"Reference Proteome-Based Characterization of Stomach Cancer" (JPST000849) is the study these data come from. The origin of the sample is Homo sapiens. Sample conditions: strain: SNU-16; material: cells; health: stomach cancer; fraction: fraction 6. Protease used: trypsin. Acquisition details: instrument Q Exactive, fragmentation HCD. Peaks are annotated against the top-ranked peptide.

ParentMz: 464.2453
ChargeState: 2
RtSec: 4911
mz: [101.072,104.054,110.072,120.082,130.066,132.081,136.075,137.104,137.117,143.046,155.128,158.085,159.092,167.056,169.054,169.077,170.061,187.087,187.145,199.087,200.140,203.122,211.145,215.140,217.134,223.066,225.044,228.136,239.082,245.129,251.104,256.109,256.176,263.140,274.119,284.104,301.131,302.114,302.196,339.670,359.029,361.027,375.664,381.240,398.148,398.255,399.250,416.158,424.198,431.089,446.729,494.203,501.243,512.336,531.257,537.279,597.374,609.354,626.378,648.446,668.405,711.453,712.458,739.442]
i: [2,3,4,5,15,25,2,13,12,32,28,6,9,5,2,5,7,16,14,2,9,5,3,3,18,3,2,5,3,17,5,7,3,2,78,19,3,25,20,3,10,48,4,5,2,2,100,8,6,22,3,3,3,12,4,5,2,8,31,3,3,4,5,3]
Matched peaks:
y3: 399.250
a2: 274.119
y5: 626.378
y1: 155.128
b2: 302.114
y2: 302.196
b2-H2O: 284.104
internal PF-CO: 217.134
internal PF: 245.129
y1-H2O: 137.117
y4: 512.336
imm W: 159.092
internal NI-CO: 200.140
b3: 416.158
y5-NH3: 609.354
imm F: 120.082
y3-H2O: 381.240
internal NI: 228.136
internal WN: 301.131
internal IP: 211.145
b3-H2O: 398.148
Proposed sequence: DWNIPFK(+8) (confidence 99%)
Modified residues: a heavy SILAC label on K7
Chemical formula: C39[13C]6H62N8[15N]2O11
Calculated mass: 926.4742 Da
Explained intensity: 57%
Protein match: MKI67 FHA domain-interacting nucleolar phosphoprotein (NIFK, Q9BYG3)
Residues: 133-139
Residues whose order the peaks leave open: D1-W2